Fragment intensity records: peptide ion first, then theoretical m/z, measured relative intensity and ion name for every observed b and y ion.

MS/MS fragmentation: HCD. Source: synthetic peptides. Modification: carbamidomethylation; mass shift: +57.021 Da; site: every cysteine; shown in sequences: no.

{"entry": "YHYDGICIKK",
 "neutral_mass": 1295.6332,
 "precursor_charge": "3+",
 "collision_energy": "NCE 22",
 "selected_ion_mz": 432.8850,
 "Mz": [147.113, 274.665, 275.208, 301.130, 359.718, 388.292, 417.231, 498.763, 548.323, 567.292, 579.220, 636.241, 718.428, 749.325],
 "abundance": [111, 222, 111, 555, 278, 166, 55, 999, 777, 500, 111, 611, 55, 222],
 "label": ["y1", "y4 2+", "y2", "b2", "y6 2+", "y3", "y7 2+", "y8 2+", "y4", "y9 2+", "b4", "b5", "y6", "b6"]}

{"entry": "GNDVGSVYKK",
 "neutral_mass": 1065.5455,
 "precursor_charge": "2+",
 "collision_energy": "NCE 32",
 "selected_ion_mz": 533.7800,
 "Mz": [147.113, 172.072, 275.208, 287.099, 341.200, 386.167, 390.734, 438.271, 448.248, 505.269, 537.340, 624.372, 681.393, 780.461, 792.352, 895.488, 920.447],
 "abundance": [190, 310, 190, 829, 30, 30, 70, 210, 100, 60, 50, 110, 999, 310, 50, 300, 20],
 "label": ["y1", "b2", "y2", "b3", "y6 2+", "b4", "y7 2+", "y3", "y8 2+", "y9 2+", "y4", "y5", "y6", "y7", "b8", "y8", "b9"]}

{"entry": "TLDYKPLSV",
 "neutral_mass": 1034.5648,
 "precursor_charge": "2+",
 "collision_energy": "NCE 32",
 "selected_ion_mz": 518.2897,
 "Mz": [118.086, 205.118, 215.139, 318.202, 330.166, 415.255, 493.229, 543.350, 621.324, 706.413, 718.377, 821.440, 831.461, 918.493, 934.524],
 "abundance": [120, 220, 450, 30, 180, 999, 30, 220, 10, 250, 10, 739, 50, 30, 40],
 "label": ["y1", "y2", "b2", "y3", "b3", "y4", "b4", "y5", "b5", "y6", "b6", "y7", "b7", "b8", "y8"]}

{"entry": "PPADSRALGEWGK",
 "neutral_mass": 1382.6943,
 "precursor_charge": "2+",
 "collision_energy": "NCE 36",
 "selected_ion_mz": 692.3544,
 "Mz": [147.113, 195.113, 204.134, 345.184, 381.177, 390.214, 497.751, 502.270, 519.256, 559.783, 576.278, 590.791, 595.302, 619.302, 624.310, 643.828, 689.362, 695.347, 760.399, 808.431, 865.453, 994.495, 1003.532, 1118.559, 1180.575, 1189.596, 1237.596, 1286.649],
 "abundance": [252, 63, 463, 32, 179, 326, 137, 200, 32, 21, 105, 32, 21, 84, 32, 999, 32, 21, 84, 32, 32, 315, 442, 95, 21, 221, 53, 526],
 "label": ["y1", "b2", "y2", "y6 2+", "b4", "y3", "b10 2+", "y9 2+", "y4", "y10 2+", "y5", "b11 2+", "y11 2+", "b12 2+", "b6", "y12 2+", "y6", "b7", "y7", "b8", "b9", "b10", "y9", "y10", "b11", "y11", "b12", "y12"]}

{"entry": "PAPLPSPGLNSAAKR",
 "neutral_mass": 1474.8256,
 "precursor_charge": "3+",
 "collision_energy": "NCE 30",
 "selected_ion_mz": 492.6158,
 "Mz": [169.097, 175.119, 266.150, 266.664, 303.214, 323.685, 374.251, 379.234, 380.227, 408.738, 445.288, 457.264, 500.780, 532.320, 549.307, 563.319, 605.849, 646.363, 654.375, 689.894, 717.393, 759.447, 816.469, 913.521, 1000.553, 1097.606],
 "abundance": [220, 40, 40, 10, 10, 10, 30, 70, 20, 10, 40, 699, 110, 70, 999, 40, 100, 130, 160, 30, 50, 30, 70, 170, 40, 130],
 "label": ["b2", "y1", "b3", "y5 2+", "y2", "y6 2+", "y3", "b4", "y7 2+", "y8 2+", "y4", "y9 2+", "y10 2+", "y5", "y11 2+", "b6", "y12 2+", "y6", "y13 2+", "y14 2+", "b8", "y7", "y8", "y9", "y10", "y11"]}